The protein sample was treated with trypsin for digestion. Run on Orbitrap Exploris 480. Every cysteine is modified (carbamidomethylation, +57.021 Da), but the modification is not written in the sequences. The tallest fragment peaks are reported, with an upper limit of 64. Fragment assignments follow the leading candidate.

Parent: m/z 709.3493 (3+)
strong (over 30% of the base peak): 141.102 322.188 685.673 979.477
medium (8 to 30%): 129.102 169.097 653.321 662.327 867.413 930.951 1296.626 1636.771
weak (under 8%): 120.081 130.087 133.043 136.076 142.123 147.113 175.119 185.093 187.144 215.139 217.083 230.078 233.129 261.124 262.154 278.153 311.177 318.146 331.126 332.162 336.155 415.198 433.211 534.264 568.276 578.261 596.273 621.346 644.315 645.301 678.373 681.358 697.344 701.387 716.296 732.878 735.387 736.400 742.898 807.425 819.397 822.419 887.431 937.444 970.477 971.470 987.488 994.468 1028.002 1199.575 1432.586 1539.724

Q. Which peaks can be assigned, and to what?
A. 120.081 Imm-F, 133.043 Imm-C(cam), 141.102 a2, 169.097 b2, 175.119 y1, 185.093 int PS, 322.188 y2, 534.264 y4, 644.315 y5-H2O, 645.301 y5-NH3, 653.321 y16 3+, 662.327 y5, 678.373 y11 2+, 685.673 y17 3+, 716.296 int PSCEEL, 742.898 y12 2+, 807.425 y13 2+, 887.431 y14 2+, 930.951 y15 2+, 979.477 y16 2+, 987.488 y8, 1028.002 y17 2+

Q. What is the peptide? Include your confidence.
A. APPSCEELVRPLDQPDFR
Reliability: almost certain, 99%
Alternative assignments: none in contention